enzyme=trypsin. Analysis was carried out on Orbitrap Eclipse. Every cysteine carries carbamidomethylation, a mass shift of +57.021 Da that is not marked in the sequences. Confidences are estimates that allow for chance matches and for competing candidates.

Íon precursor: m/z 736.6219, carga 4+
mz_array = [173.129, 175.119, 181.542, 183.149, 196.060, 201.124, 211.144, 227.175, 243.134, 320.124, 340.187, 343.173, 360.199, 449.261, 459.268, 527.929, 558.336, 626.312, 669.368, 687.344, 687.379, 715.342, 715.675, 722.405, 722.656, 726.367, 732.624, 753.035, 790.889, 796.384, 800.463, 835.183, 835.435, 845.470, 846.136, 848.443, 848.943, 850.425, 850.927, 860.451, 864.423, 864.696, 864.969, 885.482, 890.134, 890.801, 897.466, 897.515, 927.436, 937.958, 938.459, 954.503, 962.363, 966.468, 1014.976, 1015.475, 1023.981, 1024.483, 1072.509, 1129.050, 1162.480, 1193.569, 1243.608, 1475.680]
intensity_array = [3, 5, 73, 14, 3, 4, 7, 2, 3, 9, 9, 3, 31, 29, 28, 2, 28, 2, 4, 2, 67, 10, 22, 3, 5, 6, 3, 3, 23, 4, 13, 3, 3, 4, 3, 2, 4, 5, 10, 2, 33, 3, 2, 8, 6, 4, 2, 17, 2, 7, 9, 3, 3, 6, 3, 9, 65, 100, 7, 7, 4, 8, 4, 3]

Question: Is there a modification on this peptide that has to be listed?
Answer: The answer is no.

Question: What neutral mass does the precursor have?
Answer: The expression (m/z − 1.00728) × 4 evaluates to 2942.458 Da.

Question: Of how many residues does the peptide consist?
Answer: Length: 26 residues.

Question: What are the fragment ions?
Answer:
175.119	y1
360.199	y3
459.268	y4
558.336	y5
687.379	y6
800.463	y7
897.515	y8
449.261	y8++
201.124	b2
885.482	b8
726.367	b13++
790.889	b14++
864.423	b15++
937.958	b16++
966.468	b17++
1023.981	b18++
1072.509	b19++
715.342	b19+++
1129.050	b20++
753.035	b20+++
1193.569	b21++
343.173	y3-NH3
669.368	y6-H2O
954.503	b9-H2O
1014.976	b18-H2O++
1015.475	b18-NH3++
173.129	a2
183.149	int(PI-CO)
211.144	int(PI)
227.175	int(LI)
243.134	int(IE)
320.124	int(FGD)
340.187	int(PIE)
715.675	b19+++ isotope
938.459	b16++ isotope
1024.483	b18++ isotope

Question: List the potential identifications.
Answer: SLFSHSLISIHDNEFFGDPIEVVGQR
Confidence: 0.99

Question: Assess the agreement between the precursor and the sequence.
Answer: m/z (calc) = 736.6213; error = +0.8 ppm.

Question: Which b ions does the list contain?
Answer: b2, b8, b13, b14, b15, b16, b17, b18, b19, b20 and b21.

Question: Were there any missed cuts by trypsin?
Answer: Zero.